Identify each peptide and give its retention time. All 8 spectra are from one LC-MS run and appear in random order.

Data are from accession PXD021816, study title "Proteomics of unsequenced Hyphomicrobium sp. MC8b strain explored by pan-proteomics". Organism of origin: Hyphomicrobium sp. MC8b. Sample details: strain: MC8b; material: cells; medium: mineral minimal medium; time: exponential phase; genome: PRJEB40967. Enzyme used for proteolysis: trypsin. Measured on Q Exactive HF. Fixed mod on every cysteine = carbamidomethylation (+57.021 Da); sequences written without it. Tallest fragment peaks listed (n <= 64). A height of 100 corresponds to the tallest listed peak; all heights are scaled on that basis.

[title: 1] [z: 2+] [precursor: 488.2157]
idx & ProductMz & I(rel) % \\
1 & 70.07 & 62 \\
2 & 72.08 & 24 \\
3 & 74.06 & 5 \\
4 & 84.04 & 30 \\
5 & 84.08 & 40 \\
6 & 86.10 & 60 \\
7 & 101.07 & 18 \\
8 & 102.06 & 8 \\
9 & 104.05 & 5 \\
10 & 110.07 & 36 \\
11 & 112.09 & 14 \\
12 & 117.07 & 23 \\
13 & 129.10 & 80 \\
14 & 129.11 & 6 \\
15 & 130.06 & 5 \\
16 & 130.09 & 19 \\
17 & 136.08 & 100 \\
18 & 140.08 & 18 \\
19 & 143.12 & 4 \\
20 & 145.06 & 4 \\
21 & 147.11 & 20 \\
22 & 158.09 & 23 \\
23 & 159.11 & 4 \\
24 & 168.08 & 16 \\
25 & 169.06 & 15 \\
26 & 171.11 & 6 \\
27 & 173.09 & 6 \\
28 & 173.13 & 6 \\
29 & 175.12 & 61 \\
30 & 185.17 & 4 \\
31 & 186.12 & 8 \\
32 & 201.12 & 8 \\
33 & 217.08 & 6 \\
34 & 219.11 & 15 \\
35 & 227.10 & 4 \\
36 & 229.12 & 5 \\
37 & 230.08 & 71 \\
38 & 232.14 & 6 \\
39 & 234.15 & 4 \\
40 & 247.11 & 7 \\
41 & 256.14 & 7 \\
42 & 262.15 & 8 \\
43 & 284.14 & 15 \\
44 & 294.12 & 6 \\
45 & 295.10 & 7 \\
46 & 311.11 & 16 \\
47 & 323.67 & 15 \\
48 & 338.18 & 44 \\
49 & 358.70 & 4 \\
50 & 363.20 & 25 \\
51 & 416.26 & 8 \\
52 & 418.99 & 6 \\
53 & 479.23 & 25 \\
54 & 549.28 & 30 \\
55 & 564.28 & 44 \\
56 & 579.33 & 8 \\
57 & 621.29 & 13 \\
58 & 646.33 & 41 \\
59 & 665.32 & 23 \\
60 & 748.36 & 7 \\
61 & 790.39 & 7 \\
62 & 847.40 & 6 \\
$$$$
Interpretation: YM(+15.99)TPEYR
P(correct): 95%
Close rivals: none close
Labelled peaks: y1 175.12 | y2 338.18 | y4 564.28 | y5 665.32 | b2 311.11 | y1-17 158.09 | y6-64 748.36 | b2-64 247.11 | imm P 70.07 | imm T 74.06 | imm E-18 84.04 | imm E 102.06 | imm M 104.05 | imm R-17 112.09 | imm R 129.11 | imm Y 136.08
Retention time: 23.0 min

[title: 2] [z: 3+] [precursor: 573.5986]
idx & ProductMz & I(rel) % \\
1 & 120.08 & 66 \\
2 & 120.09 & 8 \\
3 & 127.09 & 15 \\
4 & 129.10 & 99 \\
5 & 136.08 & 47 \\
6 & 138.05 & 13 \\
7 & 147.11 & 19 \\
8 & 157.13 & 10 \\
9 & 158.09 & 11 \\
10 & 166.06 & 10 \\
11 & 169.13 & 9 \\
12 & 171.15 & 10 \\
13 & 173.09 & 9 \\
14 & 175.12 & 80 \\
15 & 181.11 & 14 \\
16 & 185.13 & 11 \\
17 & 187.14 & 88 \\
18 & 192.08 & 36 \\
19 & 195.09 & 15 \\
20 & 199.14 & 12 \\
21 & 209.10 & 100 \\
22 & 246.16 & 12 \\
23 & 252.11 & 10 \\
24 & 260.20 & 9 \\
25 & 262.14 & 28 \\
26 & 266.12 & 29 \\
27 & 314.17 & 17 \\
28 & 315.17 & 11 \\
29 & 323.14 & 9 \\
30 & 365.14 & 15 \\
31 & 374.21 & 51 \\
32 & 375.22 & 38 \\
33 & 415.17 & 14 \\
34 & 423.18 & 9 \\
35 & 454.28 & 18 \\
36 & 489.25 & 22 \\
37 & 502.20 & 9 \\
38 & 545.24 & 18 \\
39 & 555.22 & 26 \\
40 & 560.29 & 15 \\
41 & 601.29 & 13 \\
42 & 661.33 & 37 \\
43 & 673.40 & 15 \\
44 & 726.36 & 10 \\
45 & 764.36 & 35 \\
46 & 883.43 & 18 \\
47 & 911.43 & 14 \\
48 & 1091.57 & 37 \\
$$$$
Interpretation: TLDRDYFM(+15.99)TADQAR
P(correct): 99%
Close rivals: none close
Labelled peaks: y1 175.12 | y2 246.16 | y3 374.21 | y4 489.25 | y6 661.33 | b5 601.29 | b6 764.36 | b7 911.43 | y1-17 158.09 | a2 187.14 | a7 883.43 | imm F 120.08 | imm Y 136.08
Retention time: 39.4 min

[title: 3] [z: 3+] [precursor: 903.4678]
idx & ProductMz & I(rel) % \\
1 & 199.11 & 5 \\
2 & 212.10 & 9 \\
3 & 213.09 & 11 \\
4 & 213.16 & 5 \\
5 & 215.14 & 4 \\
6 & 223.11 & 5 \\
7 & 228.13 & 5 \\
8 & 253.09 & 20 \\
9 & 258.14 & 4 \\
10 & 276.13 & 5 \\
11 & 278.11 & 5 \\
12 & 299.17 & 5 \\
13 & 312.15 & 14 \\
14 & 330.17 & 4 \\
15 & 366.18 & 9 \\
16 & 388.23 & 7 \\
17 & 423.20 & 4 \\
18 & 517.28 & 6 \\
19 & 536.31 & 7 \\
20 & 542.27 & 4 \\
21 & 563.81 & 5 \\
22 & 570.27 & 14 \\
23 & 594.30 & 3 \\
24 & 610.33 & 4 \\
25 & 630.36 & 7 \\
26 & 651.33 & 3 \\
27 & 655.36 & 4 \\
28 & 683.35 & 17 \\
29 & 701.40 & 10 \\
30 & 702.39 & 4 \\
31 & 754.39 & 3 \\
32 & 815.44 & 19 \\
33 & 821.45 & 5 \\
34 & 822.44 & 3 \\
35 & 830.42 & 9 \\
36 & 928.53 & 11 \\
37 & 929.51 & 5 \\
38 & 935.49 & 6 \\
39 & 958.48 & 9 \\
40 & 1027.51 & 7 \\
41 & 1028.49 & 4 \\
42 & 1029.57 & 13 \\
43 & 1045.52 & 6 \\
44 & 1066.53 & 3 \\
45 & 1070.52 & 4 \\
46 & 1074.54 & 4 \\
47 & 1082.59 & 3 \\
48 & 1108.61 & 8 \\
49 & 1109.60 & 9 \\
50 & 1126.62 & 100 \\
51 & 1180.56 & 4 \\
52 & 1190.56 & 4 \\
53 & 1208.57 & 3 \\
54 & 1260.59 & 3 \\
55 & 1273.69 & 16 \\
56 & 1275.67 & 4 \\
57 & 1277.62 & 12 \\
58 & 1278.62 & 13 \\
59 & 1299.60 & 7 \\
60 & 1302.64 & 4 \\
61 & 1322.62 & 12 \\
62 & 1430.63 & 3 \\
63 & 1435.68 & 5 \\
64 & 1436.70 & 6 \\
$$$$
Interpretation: DHIGFIFQSYNLFPTLNALENVR
P(correct): 99%
Close rivals: none close
Labelled peaks: y3 388.23 | y4 517.28 | y5 630.36 | y6 701.40 | y7 815.44 | y8 928.53 | y9 1029.57 | y10 1126.62 | y10^2 563.81 | y11 1273.69 | b2 253.09 | b3 366.18 | b4 423.20 | b4^2 212.10 | b5 570.27 | b6 683.35 | b7 830.42 | b8 958.48 | b9 1045.52 | b10 1208.57 | b11 1322.62 | y10-18 1108.61 | y10-17 1109.60 | b9-18 1027.51 | b9-17 1028.49 | b10-18 1190.56 | a5 542.27 | a6 655.36 | int PT 199.11 | int TL 215.14 | int NL 228.13 | int FQ 276.13 | int YN 278.11 | int LNA 299.17
Retention time: 87.9 min

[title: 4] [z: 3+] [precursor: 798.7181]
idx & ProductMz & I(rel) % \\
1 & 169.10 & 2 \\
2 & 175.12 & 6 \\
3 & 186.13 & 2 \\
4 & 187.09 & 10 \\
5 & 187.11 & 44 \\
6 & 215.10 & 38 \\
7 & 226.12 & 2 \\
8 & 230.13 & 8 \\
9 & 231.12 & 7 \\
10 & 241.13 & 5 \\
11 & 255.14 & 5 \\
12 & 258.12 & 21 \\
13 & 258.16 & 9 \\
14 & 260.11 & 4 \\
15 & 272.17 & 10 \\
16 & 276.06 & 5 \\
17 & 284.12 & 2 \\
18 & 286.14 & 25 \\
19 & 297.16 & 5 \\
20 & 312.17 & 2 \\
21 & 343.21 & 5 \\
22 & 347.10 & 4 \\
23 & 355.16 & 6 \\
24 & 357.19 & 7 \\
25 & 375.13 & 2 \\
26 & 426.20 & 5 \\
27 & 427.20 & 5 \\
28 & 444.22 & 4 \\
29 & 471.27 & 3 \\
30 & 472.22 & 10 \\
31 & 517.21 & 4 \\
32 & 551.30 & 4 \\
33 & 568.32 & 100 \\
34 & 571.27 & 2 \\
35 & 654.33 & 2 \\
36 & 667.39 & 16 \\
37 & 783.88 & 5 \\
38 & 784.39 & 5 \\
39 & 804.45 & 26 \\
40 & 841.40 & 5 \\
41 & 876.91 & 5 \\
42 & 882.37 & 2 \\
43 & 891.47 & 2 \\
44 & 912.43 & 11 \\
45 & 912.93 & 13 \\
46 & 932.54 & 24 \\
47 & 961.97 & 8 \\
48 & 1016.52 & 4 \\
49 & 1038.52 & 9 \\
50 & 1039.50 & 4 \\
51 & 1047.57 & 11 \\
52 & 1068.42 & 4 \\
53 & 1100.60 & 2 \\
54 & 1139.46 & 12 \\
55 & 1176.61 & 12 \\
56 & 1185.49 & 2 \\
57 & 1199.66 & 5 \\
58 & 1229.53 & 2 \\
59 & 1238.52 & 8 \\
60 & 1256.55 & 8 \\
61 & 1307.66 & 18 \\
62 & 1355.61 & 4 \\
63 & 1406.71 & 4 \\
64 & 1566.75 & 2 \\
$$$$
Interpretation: DVAWVAADCVMEDKHVPQAPR
P(correct): 99%
Close rivals: none close
Labelled peaks: y1 175.12 | y2 272.17 | y3 343.21 | y4 471.27 | y5 568.32 | y6 667.39 | y7 804.45 | y8 932.54 | y9 1047.57 | y10 1176.61 | y11 1307.66 | y11^2 654.33 | y12 1406.71 | y13 1566.75 | y13^2 783.88 | y14^2 841.40 | y15^2 876.91 | y16^2 912.43 | y17^2 961.97 | b2 215.10 | b3 286.14 | b4 472.22 | y2-17 255.14 | y5-17 551.30 | a2 187.11 | a4 444.22 | int AP 169.10 | int PQ 226.12 | int AW-28 230.13 | int AW 258.12 | int CV 260.11 | int DC 276.06 | int PQA 297.16 | int ADC 347.10 | int VAW 357.19 | int DCV 375.13 | y16^2 M+1 912.93
Retention time: 59.0 min

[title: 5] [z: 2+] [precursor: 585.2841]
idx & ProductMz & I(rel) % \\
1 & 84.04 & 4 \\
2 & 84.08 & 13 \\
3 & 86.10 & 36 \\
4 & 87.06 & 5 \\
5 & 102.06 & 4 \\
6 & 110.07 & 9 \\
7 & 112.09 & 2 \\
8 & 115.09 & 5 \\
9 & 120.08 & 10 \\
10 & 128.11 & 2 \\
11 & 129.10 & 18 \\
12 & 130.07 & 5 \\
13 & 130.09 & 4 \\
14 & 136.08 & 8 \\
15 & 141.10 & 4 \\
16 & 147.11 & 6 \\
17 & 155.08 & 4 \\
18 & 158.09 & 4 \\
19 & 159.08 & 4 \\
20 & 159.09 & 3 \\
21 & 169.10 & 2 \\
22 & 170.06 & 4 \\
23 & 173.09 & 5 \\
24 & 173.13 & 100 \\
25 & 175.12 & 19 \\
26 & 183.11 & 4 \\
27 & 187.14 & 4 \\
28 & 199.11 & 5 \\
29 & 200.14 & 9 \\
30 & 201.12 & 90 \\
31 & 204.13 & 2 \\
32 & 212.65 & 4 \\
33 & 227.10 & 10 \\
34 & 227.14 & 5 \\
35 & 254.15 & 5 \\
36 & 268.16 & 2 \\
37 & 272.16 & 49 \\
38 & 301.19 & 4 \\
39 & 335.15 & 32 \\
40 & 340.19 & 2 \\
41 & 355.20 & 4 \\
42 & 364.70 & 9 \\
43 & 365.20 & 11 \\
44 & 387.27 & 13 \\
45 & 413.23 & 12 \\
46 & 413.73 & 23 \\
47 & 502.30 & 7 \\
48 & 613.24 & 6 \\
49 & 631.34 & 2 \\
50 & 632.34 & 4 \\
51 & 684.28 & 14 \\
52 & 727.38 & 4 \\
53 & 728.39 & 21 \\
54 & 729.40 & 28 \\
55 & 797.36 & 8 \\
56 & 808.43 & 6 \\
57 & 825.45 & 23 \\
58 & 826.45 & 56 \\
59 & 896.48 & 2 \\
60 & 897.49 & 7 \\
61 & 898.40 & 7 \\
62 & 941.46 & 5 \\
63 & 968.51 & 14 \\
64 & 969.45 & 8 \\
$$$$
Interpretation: SLATLAYDCR
P(correct): 99%
Close rivals: none close
Labelled peaks: y1 175.12 | y2 335.15 | y4 613.24 | y5 684.28 | y6 797.36 | y8 969.45 | b2 201.12 | b3 272.16 | y1-17 158.09 | b2-18 183.11 | b3-18 254.15 | b4-18 355.20 | a2 173.13 | int AT-18 155.08 | int AT 173.09 | imm L/I 86.10 | imm R-17 112.09 | imm Y 136.08
Further peaks fit a co-eluting peptide: SLAAPPEDRIV [z=2] - y3 387.27 | y4 502.30 | y5 631.34 | y6 728.39 | y7 825.45 | y8 896.48
Retention time: 47.2 min

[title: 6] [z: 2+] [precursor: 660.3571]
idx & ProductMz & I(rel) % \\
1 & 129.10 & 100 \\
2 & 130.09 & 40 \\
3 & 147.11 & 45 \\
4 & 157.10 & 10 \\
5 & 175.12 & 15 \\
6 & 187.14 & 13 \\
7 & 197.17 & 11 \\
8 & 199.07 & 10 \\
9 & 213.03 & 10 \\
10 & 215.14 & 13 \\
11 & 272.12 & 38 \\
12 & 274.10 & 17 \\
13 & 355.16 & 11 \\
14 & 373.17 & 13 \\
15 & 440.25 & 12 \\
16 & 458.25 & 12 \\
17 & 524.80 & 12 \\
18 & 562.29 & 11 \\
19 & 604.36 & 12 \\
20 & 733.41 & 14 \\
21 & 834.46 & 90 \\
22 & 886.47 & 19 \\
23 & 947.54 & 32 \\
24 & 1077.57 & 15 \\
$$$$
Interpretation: VGDTLTEKESLK
P(correct): 99%
Close rivals: none close
Labelled peaks: y1 147.11 | y5 604.36 | y6 733.41 | y7 834.46 | y8 947.54 | y9^2 524.80 | b2 157.10 | b3 272.12 | b4 373.17 | y1-17 130.09 | b4-18 355.16 | a2 129.10 | int TL-28 187.14 | int TL 215.14 | int GDT 274.10
Retention time: 23.6 min

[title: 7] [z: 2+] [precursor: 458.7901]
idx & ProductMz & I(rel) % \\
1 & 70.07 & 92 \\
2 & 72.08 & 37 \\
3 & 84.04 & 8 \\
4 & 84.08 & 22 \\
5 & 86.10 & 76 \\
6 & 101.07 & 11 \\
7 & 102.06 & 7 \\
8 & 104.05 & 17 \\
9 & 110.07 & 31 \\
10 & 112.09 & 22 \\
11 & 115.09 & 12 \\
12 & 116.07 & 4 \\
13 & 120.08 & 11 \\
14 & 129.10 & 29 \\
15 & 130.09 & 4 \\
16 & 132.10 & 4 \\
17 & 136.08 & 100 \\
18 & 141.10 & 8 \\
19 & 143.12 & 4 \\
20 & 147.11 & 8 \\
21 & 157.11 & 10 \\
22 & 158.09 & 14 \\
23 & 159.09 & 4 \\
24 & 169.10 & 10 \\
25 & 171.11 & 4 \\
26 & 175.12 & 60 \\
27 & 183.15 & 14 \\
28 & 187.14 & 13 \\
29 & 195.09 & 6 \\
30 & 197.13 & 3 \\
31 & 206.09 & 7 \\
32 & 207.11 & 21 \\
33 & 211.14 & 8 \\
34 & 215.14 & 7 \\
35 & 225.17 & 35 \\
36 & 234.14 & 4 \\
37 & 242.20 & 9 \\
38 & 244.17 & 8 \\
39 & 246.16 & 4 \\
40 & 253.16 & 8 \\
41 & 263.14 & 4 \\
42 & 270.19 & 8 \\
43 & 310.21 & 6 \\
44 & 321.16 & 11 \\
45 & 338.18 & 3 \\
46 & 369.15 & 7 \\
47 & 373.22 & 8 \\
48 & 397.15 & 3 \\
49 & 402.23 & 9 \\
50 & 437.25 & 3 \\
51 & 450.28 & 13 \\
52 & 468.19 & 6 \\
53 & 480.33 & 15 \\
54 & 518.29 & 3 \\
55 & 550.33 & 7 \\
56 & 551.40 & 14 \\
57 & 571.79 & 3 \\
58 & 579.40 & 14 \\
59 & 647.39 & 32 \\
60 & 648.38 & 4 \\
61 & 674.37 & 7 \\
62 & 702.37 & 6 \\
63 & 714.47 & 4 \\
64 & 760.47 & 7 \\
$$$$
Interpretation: RLPLVYR
P(correct): 99%
Close rivals: none close
Labelled peaks: y1 175.12 | y2 338.18 | y3 437.25 | y4 550.33 | y5 647.39 | y6 760.47 | b2 270.19 | b4 480.33 | b5 579.40 | y1-18 157.11 | y1-17 158.09 | y2-17 321.16 | b2-17 253.16 | a2 242.20 | a5 551.40 | precursor-17^2 450.28 | int LP-28 183.15 | int LP 211.14 | int VY 263.14 | int PLV 310.21 | imm P 70.07 | imm V 72.08 | imm L/I 86.10 | imm R-17 112.09 | imm Y 136.08
Retention time: 32.4 min

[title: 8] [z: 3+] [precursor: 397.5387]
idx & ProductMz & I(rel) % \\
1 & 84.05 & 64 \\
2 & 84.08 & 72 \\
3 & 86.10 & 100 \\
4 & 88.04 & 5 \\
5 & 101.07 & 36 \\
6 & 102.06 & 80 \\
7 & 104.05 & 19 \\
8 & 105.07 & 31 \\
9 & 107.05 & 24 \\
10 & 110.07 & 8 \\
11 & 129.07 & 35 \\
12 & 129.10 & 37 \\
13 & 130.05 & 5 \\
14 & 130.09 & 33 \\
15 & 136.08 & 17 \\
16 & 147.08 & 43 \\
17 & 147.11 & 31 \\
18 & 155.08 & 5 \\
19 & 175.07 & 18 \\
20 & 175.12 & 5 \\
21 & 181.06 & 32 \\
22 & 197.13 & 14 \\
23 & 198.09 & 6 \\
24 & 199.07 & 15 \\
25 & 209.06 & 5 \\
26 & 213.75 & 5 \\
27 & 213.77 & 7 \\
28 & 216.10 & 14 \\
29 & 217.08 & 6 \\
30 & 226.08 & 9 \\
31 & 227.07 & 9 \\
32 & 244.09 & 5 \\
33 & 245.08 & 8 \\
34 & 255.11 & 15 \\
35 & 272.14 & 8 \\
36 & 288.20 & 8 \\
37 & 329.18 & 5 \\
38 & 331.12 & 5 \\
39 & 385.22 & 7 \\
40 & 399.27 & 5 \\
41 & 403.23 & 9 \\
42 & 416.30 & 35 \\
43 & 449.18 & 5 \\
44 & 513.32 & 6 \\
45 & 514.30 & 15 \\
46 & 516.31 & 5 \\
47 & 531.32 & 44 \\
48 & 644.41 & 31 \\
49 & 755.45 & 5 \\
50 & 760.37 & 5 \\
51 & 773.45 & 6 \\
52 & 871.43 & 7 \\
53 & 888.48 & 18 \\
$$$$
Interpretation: SSQDEIDRLK
P(correct): 99%
Close rivals: none close
Labelled peaks: y1 147.11 | y3 416.30 | y4 531.32 | y5 644.41 | y6 773.45 | y7 888.48 | b2 175.07 | y1-18 129.10 | y1-17 130.09 | y3-17 399.27 | y4-18 513.32 | y4-17 514.30 | y6-18 755.45 | a2 147.08 | int SQD 331.12 | int IDR 385.22 | imm E-18 84.05 | imm K-17 84.08 | imm L/I 86.10 | imm D 88.04 | imm Q 101.07 | imm E 102.06
Retention time: 23.2 min